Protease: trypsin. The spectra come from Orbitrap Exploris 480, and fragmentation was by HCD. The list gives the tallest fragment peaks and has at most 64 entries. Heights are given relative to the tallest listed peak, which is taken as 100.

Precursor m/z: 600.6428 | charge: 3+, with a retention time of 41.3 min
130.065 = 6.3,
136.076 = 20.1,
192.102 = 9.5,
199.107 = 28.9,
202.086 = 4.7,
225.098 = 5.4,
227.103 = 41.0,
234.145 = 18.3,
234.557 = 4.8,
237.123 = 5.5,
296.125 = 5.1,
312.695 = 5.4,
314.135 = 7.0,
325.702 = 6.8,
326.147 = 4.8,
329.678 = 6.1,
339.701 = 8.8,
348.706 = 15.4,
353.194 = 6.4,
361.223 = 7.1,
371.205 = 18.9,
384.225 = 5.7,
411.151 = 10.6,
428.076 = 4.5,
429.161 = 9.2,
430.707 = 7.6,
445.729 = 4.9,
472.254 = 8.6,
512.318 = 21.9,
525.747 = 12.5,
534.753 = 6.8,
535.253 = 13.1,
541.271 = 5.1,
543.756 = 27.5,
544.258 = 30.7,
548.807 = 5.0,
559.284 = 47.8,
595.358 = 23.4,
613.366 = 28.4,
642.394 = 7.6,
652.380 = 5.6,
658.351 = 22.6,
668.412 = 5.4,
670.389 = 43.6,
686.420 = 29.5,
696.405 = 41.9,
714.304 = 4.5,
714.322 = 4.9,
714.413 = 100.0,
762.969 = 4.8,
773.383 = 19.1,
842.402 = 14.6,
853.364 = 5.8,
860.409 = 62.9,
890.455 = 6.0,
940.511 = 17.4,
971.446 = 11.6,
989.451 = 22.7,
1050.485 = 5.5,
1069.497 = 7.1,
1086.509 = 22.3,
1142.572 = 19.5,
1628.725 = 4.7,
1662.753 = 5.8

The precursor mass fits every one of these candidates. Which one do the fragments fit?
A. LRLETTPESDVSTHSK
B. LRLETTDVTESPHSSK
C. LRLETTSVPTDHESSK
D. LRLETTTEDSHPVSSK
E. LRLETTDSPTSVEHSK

Choice A, LRLETTPESDVSTHSK. Matching the b and y ions to the spectrum gives 17 for A, 6 for B, 6 for C, 7 for D and 7 for E.

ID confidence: almost certain, 99%
Annotated peaks: 234.145 -> y2, 371.205 -> y3, 472.254 -> y4, 559.284 -> y5, 658.351 -> y6, 329.678 -> y6++, 773.383 -> y7, 860.409 -> y8, 430.707 -> y8++, 989.451 -> y9, 1086.509 -> y10, 543.756 -> y10++, 512.318 -> b4, 613.366 -> b5, 714.413 -> b6, 940.511 -> b8, 1142.572 -> b10, 353.194 -> y3-H2O, 541.271 -> y5-H2O, 842.402 -> y8-H2O, 971.446 -> y9-H2O, 534.753 -> y10-H2O++, 595.358 -> b5-H2O, 696.405 -> b6-H2O, 348.706 -> b6-H2O++, 686.420 -> a6, 199.107 -> int TP, 225.098 -> int HS, 227.103 -> int PE, 296.125 -> int PES-H2O, 314.135 -> int PES, 326.147 -> int STH, 429.161 -> int PESD, 544.258 -> y10++ iso1